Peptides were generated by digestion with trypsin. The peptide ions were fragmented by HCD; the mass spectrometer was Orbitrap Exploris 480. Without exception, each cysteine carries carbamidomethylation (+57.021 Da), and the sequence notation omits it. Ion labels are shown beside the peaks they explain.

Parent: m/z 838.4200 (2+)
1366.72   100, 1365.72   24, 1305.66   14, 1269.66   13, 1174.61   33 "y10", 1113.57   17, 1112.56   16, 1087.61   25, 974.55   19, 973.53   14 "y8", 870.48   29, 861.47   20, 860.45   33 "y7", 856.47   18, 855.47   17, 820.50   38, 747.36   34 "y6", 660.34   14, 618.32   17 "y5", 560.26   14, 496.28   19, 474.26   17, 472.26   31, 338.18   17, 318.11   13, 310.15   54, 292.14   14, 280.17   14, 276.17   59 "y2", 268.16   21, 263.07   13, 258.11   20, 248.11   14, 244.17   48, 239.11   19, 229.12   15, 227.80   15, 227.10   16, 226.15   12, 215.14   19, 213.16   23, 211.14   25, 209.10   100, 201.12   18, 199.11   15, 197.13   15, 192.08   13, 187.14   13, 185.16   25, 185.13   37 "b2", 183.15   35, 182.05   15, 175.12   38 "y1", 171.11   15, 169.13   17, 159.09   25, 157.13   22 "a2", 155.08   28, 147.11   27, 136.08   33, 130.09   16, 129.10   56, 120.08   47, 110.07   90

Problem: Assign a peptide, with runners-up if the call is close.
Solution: IAADMSNLIENLDTR, firm

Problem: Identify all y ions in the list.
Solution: y1, y2, y5, y6, y7, y8 and y10.

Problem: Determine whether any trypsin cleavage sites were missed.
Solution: No.